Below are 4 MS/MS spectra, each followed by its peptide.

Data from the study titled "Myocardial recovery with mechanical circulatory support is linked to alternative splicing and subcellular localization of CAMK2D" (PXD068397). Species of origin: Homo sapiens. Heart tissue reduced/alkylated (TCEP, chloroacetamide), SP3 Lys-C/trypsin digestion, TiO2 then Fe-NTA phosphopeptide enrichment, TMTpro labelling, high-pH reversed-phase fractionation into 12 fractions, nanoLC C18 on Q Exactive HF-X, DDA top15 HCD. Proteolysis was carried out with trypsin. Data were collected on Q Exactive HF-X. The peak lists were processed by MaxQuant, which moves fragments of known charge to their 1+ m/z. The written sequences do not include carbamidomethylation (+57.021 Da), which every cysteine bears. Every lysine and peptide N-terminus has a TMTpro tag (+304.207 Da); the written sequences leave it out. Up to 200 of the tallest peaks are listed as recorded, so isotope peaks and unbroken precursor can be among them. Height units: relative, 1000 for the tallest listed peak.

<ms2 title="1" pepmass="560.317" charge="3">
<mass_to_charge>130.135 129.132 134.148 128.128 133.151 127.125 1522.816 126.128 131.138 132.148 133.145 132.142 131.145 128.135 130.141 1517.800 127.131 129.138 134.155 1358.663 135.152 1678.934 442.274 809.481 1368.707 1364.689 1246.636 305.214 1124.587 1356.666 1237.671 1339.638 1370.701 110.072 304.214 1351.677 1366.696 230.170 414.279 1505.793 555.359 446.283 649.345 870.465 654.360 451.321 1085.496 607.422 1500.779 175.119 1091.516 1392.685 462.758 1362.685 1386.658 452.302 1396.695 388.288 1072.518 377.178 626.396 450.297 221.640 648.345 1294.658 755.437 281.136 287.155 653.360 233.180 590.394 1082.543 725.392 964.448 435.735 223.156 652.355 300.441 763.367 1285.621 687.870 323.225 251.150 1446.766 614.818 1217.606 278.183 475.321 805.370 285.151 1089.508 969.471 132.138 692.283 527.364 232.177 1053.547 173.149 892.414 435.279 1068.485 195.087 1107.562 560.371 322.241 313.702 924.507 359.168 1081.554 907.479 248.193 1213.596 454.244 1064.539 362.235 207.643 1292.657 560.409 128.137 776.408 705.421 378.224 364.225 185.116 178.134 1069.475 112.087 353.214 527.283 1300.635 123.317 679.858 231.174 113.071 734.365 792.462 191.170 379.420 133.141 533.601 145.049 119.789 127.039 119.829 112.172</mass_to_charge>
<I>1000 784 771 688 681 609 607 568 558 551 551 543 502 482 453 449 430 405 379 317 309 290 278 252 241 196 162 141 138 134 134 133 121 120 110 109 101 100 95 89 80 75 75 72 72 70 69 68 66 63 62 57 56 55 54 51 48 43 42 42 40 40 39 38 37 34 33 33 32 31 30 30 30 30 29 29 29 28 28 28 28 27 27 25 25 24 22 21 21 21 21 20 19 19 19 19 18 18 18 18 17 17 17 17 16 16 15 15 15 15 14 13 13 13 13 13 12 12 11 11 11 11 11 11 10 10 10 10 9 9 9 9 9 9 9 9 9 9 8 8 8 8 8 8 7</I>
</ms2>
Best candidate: HIAEDSDRK
Confidence: 0.99
Marked peaks:
  130.135 tag reporter
  129.132 tag reporter
  134.148 tag reporter
  128.128 tag reporter
  133.151 tag reporter
  127.125 tag reporter
  126.128 tag reporter
  131.138 tag reporter
  132.148 tag reporter
  133.145 tag reporter
  132.142 tag reporter
  131.145 tag reporter
  128.135 tag reporter
  130.141 tag reporter
  127.131 tag reporter
  129.138 tag reporter
  134.155 tag reporter
  135.152 tag reporter
  1678.934 parent
  442.274 b1
  809.481 y4
  305.214 whole tag
  1124.587 y7
  1237.671 y8
  110.072 imm(H)
  304.214 y2 2+
  414.279 a1
  555.359 b2
  870.465 b5
  451.321 y1
  607.422 y2
  462.758 y5 2+
  1072.518 b7
  626.396 b3
  221.640 b1 2+
  755.437 b4
  590.394 y2-NH3
  435.735 b5 2+
  614.818 b8 2+
  278.183 b2 2+
  132.138 tag reporter
  527.364 a2
  1053.547 y6
  1107.562 y7-NH3
  313.702 b3 2+
  924.507 y5
  359.168 int SDR
  907.479 y5-NH3
  454.244 y5-NH3 2+
  128.137 tag reporter
  705.421 y3-NH3
  378.224 b4 2+
  112.087 imm(R-NH3)
  353.214 y3-NH3 2+
  527.283 y6 2+
  792.462 y4-NH3
  133.141 tag reporter

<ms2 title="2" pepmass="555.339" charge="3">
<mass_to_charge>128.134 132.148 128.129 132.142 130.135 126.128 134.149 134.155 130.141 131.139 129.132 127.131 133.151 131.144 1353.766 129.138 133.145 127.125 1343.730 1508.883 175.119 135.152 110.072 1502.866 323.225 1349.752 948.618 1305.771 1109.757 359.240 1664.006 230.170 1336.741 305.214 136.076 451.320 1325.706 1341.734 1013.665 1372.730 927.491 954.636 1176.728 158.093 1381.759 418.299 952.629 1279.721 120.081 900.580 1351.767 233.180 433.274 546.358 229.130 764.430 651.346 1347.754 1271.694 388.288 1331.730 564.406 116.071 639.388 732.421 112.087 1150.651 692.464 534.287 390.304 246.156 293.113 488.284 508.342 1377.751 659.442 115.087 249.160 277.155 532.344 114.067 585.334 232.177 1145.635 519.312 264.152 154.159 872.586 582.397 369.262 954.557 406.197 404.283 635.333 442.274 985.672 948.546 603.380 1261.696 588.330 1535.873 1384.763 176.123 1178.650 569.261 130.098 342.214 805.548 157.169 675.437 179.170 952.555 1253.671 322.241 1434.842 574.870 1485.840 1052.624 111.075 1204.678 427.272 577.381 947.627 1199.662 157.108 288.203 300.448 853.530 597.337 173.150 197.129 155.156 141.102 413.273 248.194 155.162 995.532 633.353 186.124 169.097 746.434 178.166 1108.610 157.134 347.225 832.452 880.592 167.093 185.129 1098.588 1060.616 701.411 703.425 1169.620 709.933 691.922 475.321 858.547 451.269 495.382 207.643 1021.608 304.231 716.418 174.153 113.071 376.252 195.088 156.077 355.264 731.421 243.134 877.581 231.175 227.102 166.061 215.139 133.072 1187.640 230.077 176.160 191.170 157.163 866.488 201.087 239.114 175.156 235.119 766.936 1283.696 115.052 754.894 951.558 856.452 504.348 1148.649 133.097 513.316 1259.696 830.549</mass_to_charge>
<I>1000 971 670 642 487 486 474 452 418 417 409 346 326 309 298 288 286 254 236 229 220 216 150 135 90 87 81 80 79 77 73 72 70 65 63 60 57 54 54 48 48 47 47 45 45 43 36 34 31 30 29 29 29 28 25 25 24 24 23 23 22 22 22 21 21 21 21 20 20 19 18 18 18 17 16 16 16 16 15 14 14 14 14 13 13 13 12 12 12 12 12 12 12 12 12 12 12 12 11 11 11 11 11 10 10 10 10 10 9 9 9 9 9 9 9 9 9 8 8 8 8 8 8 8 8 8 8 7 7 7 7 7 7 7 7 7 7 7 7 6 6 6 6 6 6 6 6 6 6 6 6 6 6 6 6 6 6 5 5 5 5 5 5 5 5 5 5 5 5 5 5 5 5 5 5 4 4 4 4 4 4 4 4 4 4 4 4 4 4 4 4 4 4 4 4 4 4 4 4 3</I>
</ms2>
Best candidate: KYLYEIAR
Confidence: 0.99
Marked peaks:
  128.134 tag reporter
  132.148 tag reporter
  128.129 tag reporter
  132.142 tag reporter
  130.135 tag reporter
  126.128 tag reporter
  134.149 tag reporter
  134.155 tag reporter
  130.141 tag reporter
  131.139 tag reporter
  129.132 tag reporter
  127.131 tag reporter
  133.151 tag reporter
  131.144 tag reporter
  129.138 tag reporter
  133.145 tag reporter
  127.125 tag reporter
  175.119 y1
  135.152 tag reporter
  1305.771 b5
  359.240 y3
  1664.006 parent
  305.214 whole tag
  136.076 imm(Y)
  1013.665 b3
  927.491 y7
  1176.728 b4
  158.093 y1-NH3
  900.580 b2
  229.130 y2-NH3
  764.430 y6
  651.346 y5
  112.087 imm(R-NH3)
  246.156 y2
  488.284 y4
  872.586 a2
  369.262 b1 2+
  406.197 int LYE
  985.672 a3
  176.123 y1 13C
  569.261 int YLYE
  342.214 y3-NH3
  157.108 y1-H2O
  701.411 b6-NH3 2+
  709.933 b6 2+

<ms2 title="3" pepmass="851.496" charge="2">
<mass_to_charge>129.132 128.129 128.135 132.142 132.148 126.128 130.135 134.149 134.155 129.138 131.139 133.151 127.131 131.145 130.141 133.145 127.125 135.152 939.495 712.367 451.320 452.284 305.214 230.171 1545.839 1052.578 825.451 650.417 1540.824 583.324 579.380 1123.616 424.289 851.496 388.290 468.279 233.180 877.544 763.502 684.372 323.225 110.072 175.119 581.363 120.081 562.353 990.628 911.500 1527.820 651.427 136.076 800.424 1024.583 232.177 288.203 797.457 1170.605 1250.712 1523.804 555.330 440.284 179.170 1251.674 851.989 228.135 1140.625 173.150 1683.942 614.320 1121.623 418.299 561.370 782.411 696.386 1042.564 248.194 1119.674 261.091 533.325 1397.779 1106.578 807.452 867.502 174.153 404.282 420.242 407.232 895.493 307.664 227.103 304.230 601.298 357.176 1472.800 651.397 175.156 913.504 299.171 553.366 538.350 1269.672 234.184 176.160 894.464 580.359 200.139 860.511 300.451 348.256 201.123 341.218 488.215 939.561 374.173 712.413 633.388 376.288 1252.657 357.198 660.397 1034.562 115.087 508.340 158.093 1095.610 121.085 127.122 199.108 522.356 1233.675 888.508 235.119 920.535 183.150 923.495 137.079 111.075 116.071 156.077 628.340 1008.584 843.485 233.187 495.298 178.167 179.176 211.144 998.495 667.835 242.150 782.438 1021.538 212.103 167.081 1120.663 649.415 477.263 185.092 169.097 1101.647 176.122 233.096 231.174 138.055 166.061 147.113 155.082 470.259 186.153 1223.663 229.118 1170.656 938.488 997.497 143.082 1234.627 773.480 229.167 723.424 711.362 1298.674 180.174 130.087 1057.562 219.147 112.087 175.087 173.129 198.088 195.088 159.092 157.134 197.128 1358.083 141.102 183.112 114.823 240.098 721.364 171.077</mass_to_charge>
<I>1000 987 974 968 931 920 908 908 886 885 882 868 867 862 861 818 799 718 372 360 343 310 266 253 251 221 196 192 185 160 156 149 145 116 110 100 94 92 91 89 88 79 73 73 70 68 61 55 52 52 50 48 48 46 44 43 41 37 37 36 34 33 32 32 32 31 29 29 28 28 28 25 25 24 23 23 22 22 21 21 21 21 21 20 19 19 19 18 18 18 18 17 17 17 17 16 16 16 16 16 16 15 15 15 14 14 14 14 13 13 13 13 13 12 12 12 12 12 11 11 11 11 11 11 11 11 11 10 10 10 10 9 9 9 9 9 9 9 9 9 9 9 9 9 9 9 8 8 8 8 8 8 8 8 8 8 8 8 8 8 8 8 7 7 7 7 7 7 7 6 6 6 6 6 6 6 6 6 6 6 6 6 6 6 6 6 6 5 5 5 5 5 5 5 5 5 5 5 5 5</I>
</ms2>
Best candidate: FMELNLAQK
Confidence: 0.99
Marked peaks:
  129.132 tag reporter
  128.129 tag reporter
  128.135 tag reporter
  132.142 tag reporter
  132.148 tag reporter
  126.128 tag reporter
  130.135 tag reporter
  134.149 tag reporter
  134.155 tag reporter
  129.138 tag reporter
  131.139 tag reporter
  133.151 tag reporter
  127.131 tag reporter
  131.145 tag reporter
  130.141 tag reporter
  133.145 tag reporter
  127.125 tag reporter
  135.152 tag reporter
  939.495 b5
  712.367 b3
  451.320 y1
  452.284 b1
  305.214 whole tag
  1052.578 b6
  825.451 b4
  650.417 y3
  583.324 b2
  579.380 y2
  1123.616 b7
  424.289 a1
  851.496 parent 2+
  877.544 y5
  763.502 y4
  684.372 a3
  120.081 imm(F)
  562.353 y2-NH3
  990.628 y6
  911.500 a5
  1024.583 a6
  797.457 a4
  1250.712 y8
  555.330 a2
  1251.674 b8
  228.135 int LN
  561.370 y2-H2O
  1119.674 y7
  261.091 int ME
  357.176 int ELN
  299.171 int NLA
  200.139 int LN-CO
  860.511 y5-NH3
  341.218 int LNL
  488.215 int MELN
  374.173 int MEL
  633.388 y3-NH3
  1034.562 b6-H2O
  121.085 imm(F) 13C
  127.122 tag reporter
  1233.675 b8-H2O
  233.096 int ME-CO
  470.259 int ELNL

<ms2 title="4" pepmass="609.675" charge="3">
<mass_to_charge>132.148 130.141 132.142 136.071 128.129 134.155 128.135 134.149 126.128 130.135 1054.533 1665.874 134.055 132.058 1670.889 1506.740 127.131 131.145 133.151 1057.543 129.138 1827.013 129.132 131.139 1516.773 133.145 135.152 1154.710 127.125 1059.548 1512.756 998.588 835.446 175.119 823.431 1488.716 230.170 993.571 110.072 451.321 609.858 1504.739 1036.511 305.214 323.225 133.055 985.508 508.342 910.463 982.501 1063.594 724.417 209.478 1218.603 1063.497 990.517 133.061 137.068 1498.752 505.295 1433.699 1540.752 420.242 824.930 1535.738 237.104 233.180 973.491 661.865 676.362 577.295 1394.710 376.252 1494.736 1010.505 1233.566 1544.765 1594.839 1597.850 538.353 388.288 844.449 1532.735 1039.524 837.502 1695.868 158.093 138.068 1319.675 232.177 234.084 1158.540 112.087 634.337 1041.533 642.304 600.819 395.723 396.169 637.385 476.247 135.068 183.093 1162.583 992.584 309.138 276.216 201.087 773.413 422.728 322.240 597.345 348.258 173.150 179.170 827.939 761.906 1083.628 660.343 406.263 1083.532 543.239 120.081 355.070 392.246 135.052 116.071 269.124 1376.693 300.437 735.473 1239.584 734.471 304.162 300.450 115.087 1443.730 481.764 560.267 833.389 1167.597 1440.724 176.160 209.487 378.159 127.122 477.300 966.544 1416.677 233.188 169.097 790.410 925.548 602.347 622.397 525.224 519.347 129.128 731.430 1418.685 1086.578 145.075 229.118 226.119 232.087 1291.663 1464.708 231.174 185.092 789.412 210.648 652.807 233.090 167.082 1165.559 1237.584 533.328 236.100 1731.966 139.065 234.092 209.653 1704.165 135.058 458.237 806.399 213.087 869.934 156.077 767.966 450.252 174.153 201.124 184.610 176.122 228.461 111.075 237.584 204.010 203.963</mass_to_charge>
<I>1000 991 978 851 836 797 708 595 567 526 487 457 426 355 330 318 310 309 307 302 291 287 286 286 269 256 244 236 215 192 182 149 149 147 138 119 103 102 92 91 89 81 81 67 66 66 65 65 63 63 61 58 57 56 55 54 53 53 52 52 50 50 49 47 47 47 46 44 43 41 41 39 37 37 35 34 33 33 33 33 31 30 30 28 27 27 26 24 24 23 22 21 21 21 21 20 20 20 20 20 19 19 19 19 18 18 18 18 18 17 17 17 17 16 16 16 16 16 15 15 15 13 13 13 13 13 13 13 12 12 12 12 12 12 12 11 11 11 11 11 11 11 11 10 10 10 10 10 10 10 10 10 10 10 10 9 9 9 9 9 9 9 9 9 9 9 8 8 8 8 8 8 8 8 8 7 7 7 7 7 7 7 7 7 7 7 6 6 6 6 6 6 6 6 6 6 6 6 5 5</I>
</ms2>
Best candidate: AEERAELSEGK
Confidence: 0.90
Marked peaks:
  132.148 tag reporter
  130.141 tag reporter
  132.142 tag reporter
  128.129 tag reporter
  134.155 tag reporter
  128.135 tag reporter
  134.149 tag reporter
  126.128 tag reporter
  130.135 tag reporter
  127.131 tag reporter
  131.145 tag reporter
  133.151 tag reporter
  129.138 tag reporter
  1827.013 parent
  129.132 tag reporter
  131.139 tag reporter
  133.145 tag reporter
  135.152 tag reporter
  127.125 tag reporter
  451.321 y1
  305.214 whole tag
  508.342 y2
  724.417 y4
  990.517 b6
  505.295 b2
  973.491 b6-NH3
  661.865 y9 2+
  376.252 b1
  844.449 b5-NH3
  837.502 y5
  1319.675 b9
  112.087 imm(R-NH3)
  634.337 b3
  395.723 b4 2+
  637.385 y3
  773.413 b4-NH3
  422.728 b5-NH3 2+
  597.345 y8 2+
  348.258 a1
  660.343 b9 2+
  1376.693 b10
  127.122 tag reporter
  477.300 a2
  966.544 y6
  129.128 tag reporter
  1086.578 b7-NH3